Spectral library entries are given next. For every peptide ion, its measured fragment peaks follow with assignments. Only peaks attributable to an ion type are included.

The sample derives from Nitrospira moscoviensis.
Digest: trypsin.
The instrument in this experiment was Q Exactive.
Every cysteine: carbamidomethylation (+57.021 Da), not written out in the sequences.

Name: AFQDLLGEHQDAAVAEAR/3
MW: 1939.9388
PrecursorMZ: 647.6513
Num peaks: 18
158.091 134 y1-NH3
175.118 999 y1
191.117 529 a2
219.111 119 b2
242.149 145 AAV internal
246.154 344 y2
357.174 122 QDL internal
446.237 126 y4
534.263 318 y10(2+)
557.275 109 b5-H2O
627.291 283 y12(2+)
683.834 137 y13(2+)
687.377 218 y7
740.374 174 y14(2+)
802.398 341 y8
930.458 315 y9
1067.516 238 y10
1253.582 168 y12
Probability: 99%

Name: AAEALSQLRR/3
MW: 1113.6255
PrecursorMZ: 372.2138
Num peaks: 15
84.045 74 immonium E-H2O
86.097 999 immonium L/I
101.071 52 immonium Q
102.055 114 immonium E
112.087 81 immonium R-NH3
115.086 399 a2
143.081 179 b2
175.118 320 y1
330.200 138 y5(2+)
386.739 86 y6(2+)
422.259 293 y7(2+)
477.774 91 y8-H2O(2+)
486.781 219 y8(2+)
522.295 70 y9(2+)
642.359 84 y5-NH3
Probability: 99%